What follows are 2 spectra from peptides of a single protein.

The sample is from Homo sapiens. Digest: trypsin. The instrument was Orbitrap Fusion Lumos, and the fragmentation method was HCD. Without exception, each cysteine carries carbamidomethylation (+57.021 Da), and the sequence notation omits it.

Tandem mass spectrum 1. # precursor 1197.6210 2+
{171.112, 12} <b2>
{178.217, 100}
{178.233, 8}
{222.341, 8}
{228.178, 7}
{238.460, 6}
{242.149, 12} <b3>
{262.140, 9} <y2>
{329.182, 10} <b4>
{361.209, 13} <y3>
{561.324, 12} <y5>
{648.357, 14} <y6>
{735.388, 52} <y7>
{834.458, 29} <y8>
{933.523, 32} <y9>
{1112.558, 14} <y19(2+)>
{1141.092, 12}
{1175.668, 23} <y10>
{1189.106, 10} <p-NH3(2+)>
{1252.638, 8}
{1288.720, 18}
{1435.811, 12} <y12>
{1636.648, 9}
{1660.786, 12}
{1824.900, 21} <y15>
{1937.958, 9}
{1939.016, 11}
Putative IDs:
- AVASQLDCNFLK[GG]VVSSSIVDK | very high

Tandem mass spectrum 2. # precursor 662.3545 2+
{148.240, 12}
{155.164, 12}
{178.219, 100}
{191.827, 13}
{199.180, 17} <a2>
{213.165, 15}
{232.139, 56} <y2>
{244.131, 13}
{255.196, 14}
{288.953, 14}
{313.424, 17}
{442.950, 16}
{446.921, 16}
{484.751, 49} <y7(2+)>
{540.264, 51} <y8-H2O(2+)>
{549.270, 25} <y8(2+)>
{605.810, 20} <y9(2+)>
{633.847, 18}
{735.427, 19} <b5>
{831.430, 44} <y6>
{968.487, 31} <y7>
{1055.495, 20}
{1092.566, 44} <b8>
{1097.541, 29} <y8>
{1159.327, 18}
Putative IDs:
- LLEHK[GG]EIDGR | very high

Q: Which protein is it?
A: 26S proteasome regulatory subunit 10B (PSMC6, P62333).

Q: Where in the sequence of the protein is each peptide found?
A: LLEHKEIDGR (16-25), AVASQLDCNFLKVVSSSIVDK (186-206).

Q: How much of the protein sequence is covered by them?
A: 8% coverage, from 31 of 389 residues.